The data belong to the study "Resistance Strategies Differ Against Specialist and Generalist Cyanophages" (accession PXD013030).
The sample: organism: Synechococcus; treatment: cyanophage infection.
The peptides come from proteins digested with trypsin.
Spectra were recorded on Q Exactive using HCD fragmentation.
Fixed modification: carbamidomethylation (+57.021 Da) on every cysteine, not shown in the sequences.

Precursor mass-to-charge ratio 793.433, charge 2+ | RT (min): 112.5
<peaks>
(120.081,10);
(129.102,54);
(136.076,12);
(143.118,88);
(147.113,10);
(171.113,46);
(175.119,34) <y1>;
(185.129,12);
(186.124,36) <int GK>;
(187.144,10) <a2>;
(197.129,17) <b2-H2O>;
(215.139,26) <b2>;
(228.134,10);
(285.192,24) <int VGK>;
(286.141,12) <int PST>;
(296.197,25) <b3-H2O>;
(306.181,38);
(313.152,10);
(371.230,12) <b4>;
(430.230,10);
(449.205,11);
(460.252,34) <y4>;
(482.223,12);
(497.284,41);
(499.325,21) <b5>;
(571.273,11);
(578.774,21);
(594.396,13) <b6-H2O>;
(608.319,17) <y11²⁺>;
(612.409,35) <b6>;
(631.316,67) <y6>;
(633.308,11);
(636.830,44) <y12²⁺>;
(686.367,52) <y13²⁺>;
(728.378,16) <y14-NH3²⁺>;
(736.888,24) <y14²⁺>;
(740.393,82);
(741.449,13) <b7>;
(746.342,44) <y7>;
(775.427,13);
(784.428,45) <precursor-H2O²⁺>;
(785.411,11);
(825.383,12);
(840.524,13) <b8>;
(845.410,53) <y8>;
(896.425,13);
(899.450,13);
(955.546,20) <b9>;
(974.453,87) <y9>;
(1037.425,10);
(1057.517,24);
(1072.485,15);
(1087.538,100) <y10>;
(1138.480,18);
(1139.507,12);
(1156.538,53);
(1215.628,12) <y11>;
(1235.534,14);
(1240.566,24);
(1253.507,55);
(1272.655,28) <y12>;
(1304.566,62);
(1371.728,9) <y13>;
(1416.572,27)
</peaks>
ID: LTVGKLEVDGNPSTR, probability 99%
Modifications: none
Chemical formula: C67H116N20O24
Theoretical neutral mass: 1584.8471 Da
Matched intensity: 52%
Precursor neutral mass: 1584.851 Da
Order not fixed by the main ion series: G10-N11, P12-T14